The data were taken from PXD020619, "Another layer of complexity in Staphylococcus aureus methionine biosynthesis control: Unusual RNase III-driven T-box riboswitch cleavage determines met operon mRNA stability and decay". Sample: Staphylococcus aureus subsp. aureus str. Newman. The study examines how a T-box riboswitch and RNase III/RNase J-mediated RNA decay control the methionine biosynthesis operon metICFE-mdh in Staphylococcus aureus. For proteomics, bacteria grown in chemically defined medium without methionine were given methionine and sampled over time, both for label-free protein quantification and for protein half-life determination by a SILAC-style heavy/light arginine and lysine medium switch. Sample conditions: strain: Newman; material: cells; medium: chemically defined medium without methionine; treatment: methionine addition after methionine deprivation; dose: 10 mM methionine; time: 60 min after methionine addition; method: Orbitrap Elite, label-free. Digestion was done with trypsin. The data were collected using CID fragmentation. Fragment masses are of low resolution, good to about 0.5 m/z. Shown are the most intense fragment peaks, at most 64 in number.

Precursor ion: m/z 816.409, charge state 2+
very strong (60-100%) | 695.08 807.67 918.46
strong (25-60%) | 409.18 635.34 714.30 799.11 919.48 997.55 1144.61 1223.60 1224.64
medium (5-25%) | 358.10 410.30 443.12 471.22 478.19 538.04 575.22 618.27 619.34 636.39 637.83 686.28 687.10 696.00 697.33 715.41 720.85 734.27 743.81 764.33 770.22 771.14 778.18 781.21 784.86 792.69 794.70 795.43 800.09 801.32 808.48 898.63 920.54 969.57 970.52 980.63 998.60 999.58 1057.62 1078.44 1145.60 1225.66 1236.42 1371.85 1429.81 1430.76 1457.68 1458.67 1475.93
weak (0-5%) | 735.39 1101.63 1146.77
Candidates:
* (+57.02)-GENISRPSVPESFR	moderate
Identified fragments:
- y12(2+), 695.08
- y8, 918.46
- p-H2O(2+), 807.67
- b11, 1223.60
- b9, 997.55
- y8+i, 919.48
- y5, 635.34
- b6, 714.30
- y3, 409.18
- b11+i, 1224.64
- y10-NH3, 1144.61
- b9+i, 998.60
- y10-NH3+i, 1145.60
- a6, 686.28
- y5-NH3, 618.27
- b6+i, 715.41
- b13+i, 1458.67
- b3, 358.10
- b13, 1457.68
- y11(2+), 637.83
- b4, 471.22
- y9-NH3, 1057.62
- y6, 734.27
- y5+i, 636.39
- a4, 443.12
- b9-NH3, 980.63
- b6-NH3, 697.33
- y3+i, 410.30
- b8, 898.63
- y5-NH3+i, 619.34
- y6+i, 735.39